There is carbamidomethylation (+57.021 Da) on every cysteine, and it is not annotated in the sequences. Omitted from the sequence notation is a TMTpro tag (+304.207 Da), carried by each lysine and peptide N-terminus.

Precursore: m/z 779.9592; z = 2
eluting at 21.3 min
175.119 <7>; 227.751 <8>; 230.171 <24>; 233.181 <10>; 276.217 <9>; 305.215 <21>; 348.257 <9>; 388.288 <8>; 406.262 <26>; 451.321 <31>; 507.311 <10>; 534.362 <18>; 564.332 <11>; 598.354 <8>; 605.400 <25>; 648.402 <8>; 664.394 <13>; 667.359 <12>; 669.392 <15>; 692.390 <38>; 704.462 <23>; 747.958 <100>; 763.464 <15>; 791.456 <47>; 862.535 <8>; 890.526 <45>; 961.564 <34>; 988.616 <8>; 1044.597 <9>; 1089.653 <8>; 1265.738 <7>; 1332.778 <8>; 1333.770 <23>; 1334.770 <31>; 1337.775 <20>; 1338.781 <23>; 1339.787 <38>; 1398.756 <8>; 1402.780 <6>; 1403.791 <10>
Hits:
  TTGQVVAM[Oxidation]K, probability 99%
Modifications: oxidation on M8 | Chemical formula: C55[13C]14H121N13[15N]4O20S | Theoretical neutral mass: 1557.9046 Da | Precursor error: -0.5 ppm | Intensity explained: 60% | Bonds covered: 8 of 8 | Protein match: Cyclin-dependent kinase 1 (CDK1, P06493)
Fragment matches:
ion	m/z
y(1)	451.321
y(2)	598.354
y(3)	669.392
b(1)	406.262
b(2)	507.311
b(3)	564.332
b(4)	692.390
b(5)	791.456
b(6)	890.526
b(7)	961.564
y(4)-CH4SO	704.462
y(7)-CH4SO	988.616
y(8)-CH4SO	1089.653
b(8)-CH4SO	1044.597
a(4)	664.394
a(5)	763.464
a(6)	862.535
p-CH4SO^2	747.958
cleaved tag	305.215

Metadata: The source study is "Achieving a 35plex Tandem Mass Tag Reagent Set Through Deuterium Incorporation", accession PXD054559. Origin (species): Homo sapiens. Conditions of this sample: material: cells. The digest was prepared with trypsin. The fragments were produced by HCD.